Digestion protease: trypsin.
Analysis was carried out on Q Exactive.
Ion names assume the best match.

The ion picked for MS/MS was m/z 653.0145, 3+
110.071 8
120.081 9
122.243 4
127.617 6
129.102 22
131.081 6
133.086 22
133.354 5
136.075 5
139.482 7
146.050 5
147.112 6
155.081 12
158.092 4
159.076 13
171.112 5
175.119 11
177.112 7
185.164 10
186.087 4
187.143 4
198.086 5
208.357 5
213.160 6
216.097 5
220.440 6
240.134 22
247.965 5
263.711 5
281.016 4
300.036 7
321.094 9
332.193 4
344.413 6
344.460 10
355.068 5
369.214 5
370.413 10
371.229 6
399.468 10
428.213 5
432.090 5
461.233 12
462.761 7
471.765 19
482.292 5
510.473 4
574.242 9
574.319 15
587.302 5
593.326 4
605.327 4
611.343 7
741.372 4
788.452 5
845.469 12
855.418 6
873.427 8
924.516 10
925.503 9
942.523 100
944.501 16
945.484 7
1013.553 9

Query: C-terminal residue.
Lysine, symbol K.

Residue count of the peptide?
Residues: 20.

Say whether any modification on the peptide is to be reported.
No, none.

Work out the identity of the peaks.
- 129.102: y1-H2O
- 131.081: y2++
- 147.112: y1
- 155.081: internal-PG
- 158.092: internal-NA-CO
- 159.076: b2
- 185.164: internal-VI-CO
- 186.087: internal-NA
- 198.086: internal-TN-H2O
- 213.160: internal-VI
- 216.097: internal-TN
- 240.134: b3-H2O
- 332.193: y3
- 369.214: internal-PGTI
- 371.229: b4
- 428.213: internal-LEAN
- 461.233: y4
- 462.761: y9-H2O++
- 471.765: y9++
- 574.319: y5
- 587.302: b6
- 741.372: b8-H2O
- 788.452: y7
- 845.469: y8
- 855.418: b9-H2O
- 873.427: b9
- 924.516: y9-H2O
- 925.503: y9-NH3
- 942.523: y9
- 1013.553: y10

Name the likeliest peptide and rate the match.
ASVIDTATNAAPGTILEANK 0.99